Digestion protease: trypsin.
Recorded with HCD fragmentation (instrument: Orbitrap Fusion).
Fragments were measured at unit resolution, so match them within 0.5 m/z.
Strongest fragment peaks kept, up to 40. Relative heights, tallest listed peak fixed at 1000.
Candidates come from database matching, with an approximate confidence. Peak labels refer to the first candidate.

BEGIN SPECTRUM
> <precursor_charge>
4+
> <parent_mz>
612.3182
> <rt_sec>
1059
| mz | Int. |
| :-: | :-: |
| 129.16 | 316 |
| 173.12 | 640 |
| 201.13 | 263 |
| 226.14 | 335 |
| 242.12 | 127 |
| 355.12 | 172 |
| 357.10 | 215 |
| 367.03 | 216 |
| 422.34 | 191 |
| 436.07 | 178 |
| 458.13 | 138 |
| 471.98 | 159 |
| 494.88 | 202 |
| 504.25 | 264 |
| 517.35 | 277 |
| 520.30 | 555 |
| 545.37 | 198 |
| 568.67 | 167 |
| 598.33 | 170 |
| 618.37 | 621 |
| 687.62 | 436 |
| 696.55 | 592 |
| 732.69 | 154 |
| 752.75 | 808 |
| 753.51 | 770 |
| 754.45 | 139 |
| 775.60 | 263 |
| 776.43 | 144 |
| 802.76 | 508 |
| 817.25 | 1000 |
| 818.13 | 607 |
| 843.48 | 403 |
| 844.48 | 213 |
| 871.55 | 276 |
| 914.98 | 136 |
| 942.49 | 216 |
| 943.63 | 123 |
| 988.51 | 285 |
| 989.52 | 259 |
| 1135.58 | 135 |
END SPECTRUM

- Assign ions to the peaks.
  y(4) (504.25) | y(9) (988.51) | y(9)++ (494.88) | y(10) +F (1135.58) | y(12)++ +QQ (696.55) | y(13)++ +I (752.75) | y(14)++ +V (802.76) | b(2) +KP (226.14) | b(5) +AGY (517.35) | b(6) +T (618.37) | b(8) +PQ (843.48) | b(8)++ (422.34) | b(9) +V (942.49) | b(9)++ (471.98) | y(1)-H2O (129.16) | y(16)++ or b(17)++ (914.98) | b(8) isotope (844.48) | b(9) isotope (943.63)

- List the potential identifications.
  KPAGYTPQVIQQFPSKGDHGYK
Certainty: 99%